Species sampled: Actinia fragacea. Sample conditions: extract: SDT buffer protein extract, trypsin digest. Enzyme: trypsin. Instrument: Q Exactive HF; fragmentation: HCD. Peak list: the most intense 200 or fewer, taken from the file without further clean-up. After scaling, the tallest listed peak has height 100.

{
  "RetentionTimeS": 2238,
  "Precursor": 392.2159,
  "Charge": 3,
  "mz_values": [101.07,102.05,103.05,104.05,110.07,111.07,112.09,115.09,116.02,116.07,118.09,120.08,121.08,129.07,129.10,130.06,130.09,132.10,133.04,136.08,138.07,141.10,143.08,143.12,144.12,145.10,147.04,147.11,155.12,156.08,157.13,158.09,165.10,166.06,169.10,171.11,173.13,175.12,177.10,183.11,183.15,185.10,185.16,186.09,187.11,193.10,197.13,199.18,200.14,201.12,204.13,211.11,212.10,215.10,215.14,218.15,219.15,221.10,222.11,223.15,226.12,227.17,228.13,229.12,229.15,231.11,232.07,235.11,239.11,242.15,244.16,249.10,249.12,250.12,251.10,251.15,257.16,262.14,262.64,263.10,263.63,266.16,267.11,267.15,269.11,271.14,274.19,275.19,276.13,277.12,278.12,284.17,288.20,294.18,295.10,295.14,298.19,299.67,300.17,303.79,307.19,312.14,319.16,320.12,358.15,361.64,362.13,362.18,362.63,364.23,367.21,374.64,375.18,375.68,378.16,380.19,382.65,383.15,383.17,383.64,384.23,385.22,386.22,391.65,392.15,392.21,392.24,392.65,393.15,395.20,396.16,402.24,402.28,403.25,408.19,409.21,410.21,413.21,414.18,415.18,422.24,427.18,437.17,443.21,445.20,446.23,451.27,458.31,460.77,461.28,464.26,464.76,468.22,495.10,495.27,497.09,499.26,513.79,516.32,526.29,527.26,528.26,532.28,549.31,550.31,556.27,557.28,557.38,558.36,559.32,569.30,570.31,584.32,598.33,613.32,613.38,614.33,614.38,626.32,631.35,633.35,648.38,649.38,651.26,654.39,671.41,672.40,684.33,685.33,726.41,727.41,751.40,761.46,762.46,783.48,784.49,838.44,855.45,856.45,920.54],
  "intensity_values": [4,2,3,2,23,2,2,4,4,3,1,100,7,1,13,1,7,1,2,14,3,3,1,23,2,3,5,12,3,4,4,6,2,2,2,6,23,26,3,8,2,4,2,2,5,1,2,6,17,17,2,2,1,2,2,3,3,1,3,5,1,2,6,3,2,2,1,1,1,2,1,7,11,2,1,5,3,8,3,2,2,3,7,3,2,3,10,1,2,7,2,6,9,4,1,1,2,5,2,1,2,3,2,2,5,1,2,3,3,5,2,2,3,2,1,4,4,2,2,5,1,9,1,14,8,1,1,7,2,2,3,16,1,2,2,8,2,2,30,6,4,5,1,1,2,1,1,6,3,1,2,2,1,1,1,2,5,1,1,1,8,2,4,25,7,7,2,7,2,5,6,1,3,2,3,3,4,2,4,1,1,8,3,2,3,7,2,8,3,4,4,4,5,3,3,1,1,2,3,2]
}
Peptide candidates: {"FEHIVFQVR": "99%"}
Formula: C56H83N15O13
Error: -3.1 ppm
Bonds covered: 7 of 8
Source protein: beta-N-acetylhexosaminidase (LOC116300351, A0A6P8IF06)
Residues: 511-519
Precursor neutral mass: 1173.626 Da
Ions assigned: {"101.07": "immonium Q", "102.05": "immonium E", "110.07": "immonium H", "111.07": "immonium H isotope", "112.09": "immonium R-NH3", "120.08": "immonium F", "121.08": "immonium F isotope", "158.09": "y(1)-NH3", "175.12": "y(1)", "200.14": "internal QV-CO", "223.15": "internal HI-CO", "228.13": "internal QV", "239.11": "internal EH-CO", "249.10": "internal EH-H2O", "249.12": "a(2)", "250.12": "a(2) isotope", "251.15": "internal HI", "257.16": "y(2)-NH3", "267.11": "internal EH", "274.19": "y(2)", "275.19": "y(2) isotope", "276.13": "internal FQ", "277.12": "b(2)", "278.12": "b(2) isotope", "362.18": "internal EHI-H2O", "380.19": "internal EHI", "384.23": "y(3)-H2O", "385.22": "y(3)-NH3", "386.22": "y(3)-NH3 isotope", "392.21": "precursor+++", "396.16": "b(3)-H2O", "402.24": "y(3)", "403.25": "y(3) isotope", "414.18": "b(3)", "415.18": "b(3) isotope", "499.26": "a(4)", "527.26": "b(4)", "528.26": "b(4) isotope", "532.28": "y(4)-NH3", "549.31": "y(4)", "550.31": "y(4) isotope", "598.33": "a(5)", "626.32": "b(5)", "631.35": "y(5)-NH3", "648.38": "y(5)", "649.38": "y(5) isotope", "761.46": "y(6)", "762.46": "y(6) isotope"}